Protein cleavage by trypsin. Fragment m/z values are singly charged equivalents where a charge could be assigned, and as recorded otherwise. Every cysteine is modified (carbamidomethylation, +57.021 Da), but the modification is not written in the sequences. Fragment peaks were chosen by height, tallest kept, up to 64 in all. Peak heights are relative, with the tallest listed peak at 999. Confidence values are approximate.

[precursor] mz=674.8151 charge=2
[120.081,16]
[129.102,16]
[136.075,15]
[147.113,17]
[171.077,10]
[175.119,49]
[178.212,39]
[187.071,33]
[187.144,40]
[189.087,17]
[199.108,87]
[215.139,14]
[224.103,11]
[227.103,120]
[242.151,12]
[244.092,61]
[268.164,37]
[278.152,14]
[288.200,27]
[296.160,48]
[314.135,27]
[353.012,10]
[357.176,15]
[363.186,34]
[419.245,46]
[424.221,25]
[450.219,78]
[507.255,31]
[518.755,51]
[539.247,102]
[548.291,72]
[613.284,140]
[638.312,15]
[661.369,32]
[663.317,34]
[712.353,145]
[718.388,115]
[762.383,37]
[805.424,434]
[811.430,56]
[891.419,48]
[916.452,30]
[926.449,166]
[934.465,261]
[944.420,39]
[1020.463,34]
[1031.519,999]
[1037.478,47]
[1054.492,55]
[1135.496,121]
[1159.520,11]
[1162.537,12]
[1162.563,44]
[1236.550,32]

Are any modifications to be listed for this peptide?
None.

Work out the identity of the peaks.
y1+ 175.12; y2+ 288.20; y3+ 419.25; y4+ 548.29; y5+ 661.37; y6+ 718.39; y7+ 805.42; y8+ 934.47; y9+ 1031.52; y10+ 1162.56; b2+ 187.07; y8-H2O+ 916.45; y9-H2O++ 507.26; int. PE-CO 199.11; int. PE 227.10; int. PES 314.14; int. PESGIE 613.28

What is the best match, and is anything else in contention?
1) ADMPESGIEMIR (0.99)

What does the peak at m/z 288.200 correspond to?
The annotation at m/z 288.200 is y2+, which stands for the last 2 residues (IR), charge 1+.

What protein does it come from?
Glyoxylate reductase/hydroxypyruvate reductase (LOC113507140, A0A7E5WZZ9, Trichoplusia ni), residues 44 to 55 (shared; other genes: 1).

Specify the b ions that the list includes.
b2.

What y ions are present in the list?
y1, y2, y3, y4, y5, y6, y7, y8, y9 and y10.